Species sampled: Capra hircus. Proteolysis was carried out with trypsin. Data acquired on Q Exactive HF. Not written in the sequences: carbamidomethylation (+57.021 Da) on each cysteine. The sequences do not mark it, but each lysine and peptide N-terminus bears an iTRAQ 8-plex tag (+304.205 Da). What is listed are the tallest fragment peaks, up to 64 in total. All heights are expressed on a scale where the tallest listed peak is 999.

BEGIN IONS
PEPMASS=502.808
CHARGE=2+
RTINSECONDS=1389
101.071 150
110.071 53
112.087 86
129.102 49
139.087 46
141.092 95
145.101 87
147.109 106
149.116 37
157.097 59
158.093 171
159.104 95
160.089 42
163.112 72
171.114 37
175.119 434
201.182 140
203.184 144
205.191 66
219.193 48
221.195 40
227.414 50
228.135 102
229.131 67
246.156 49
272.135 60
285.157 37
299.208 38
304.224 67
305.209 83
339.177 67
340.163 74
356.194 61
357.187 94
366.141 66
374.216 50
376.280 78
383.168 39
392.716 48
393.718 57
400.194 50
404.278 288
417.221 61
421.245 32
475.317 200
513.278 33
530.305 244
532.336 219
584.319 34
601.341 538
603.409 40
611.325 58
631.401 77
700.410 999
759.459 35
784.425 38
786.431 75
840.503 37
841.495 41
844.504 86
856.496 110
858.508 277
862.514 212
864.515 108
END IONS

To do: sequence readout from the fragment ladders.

For precursor m/z 502.808 and charge 2+: neutral mass 1003.601 Da.

y series, reading in from the C-terminus, initial value water plus a proton (19.018):
y1 175.119: +156.101 = R
y2 246.156: +71.037 = A
y3 374.216: +128.060 = Q
y? 530.305: +156.089 = possibly R, or G + V
y? 601.341: +71.036 = A
Taking the last y ion from MH+ leaves 403.27 = V with the terminal +304.21

b-ion series, N-terminus onward, starting at 1.007 (a proton):
b1 404.278: +403.271 = V with the terminal +304.21
b2 475.317: +71.039 = A
b3 532.336: +57.019 = G
b4 631.401: +99.065 = V
b5 759.459: +128.058 = Q
Delta (MH+ - H2O - last b): 227.14 = possibly A + R, or L/I + N, or Q + V

The matching peptide is VAGVQAR; 1003.608 Da is its calculated mass.

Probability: 98%
Fragment ions:
101.071	immonium Q
112.087	immonium R-NH3
158.093	y1-NH3
175.119	y1
228.135	internal AGV
229.131	y2-NH3
246.156	y2
285.157	internal GVQ
305.209	whole tag
356.194	internal AGVQ
357.187	y3-NH3
374.216	y3
376.280	a1
404.278	b1
475.317	b2
513.278	y5-NH3
530.305	y5
532.336	b3
584.319	y6-NH3
601.341	y6
603.409	a4
631.401	b4
759.459	b5